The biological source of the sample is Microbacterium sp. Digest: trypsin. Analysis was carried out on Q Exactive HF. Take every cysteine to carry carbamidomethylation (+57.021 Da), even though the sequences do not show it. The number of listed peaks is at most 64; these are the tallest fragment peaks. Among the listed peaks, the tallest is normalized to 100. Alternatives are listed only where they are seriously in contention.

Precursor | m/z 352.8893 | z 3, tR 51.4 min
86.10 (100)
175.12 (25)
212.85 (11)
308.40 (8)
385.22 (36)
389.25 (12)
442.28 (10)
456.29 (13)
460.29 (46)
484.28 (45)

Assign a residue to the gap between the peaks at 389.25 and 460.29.
The step is 71.04; alanine (A) has residue mass 71.04 and matches it.

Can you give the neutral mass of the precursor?
In daltons, 1055.646, from (m/z − 1.00728) × 3.

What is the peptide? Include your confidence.
LRDVIATLR (near certain)

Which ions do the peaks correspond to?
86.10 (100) [L/I immonium]
175.12 (25) [y1+]
212.85 (11) [none]
308.40 (8) [none]
385.22 (36) [b3+]
389.25 (12) [y3+]
442.28 (10) [y4-H2O+]
456.29 (13) [a4+]
460.29 (46) [y4+]
484.28 (45) [b4+]

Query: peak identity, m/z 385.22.
m/z 385.22 is assigned as b3+, that is, the first 3 residues (LRD), charge 1+.